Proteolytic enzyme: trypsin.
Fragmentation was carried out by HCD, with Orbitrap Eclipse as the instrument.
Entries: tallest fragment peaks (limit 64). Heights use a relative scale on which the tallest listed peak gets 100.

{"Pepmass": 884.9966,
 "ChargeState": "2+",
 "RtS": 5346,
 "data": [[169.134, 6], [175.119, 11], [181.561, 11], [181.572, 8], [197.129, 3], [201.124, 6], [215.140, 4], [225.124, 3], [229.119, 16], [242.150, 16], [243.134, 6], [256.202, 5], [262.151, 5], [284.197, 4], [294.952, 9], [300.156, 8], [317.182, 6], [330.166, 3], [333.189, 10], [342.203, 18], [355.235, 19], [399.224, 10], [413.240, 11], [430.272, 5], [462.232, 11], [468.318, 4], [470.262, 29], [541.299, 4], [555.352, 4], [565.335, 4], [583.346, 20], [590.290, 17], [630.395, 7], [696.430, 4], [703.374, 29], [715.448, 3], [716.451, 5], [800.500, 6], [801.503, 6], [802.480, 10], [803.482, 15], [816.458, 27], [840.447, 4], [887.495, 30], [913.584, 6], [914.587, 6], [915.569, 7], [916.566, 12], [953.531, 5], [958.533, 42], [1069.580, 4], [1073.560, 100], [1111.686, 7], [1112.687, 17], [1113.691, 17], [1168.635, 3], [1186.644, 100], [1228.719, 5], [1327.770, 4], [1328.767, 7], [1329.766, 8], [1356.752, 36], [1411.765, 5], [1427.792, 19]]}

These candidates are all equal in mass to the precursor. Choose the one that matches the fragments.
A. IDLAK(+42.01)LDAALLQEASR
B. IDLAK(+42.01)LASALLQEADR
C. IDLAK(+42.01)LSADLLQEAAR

IDLAK(+42.01)LDAALLQEASR, candidate A. Matched ions (b and y): 19 for A, 10 for B and 10 for C.

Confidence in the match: 99%
Assignments: 175.119 y1+ | 201.124 a2+ | 229.119 b2+ | 242.150 internal-AK(+42.01) | 256.202 internal-K(+42.01)L-CO | 262.151 y2+ | 284.197 internal-K(+42.01)L | 300.156 internal-DLA | 333.189 y3+ | 342.203 b3+ | 355.235 internal-LAK(+42.01) | 399.224 internal-K(+42.01)LD | 413.240 b4+ | 462.232 y4+ | 468.318 internal-LAK(+42.01)L | 470.262 internal-DLAK(+42.01) | 555.352 a5+ | 565.335 b5-H2O+ | 583.346 b5+ | 590.290 y5+ | 696.430 b6+ | 703.374 y6+ | 816.458 y7+ | 887.495 y8+ | 953.531 b9+ | 958.533 y9+ | 1073.560 y10+ | 1168.635 y11-H2O+ | 1186.644 y11+ | 1356.752 y12+ | 1427.792 y13+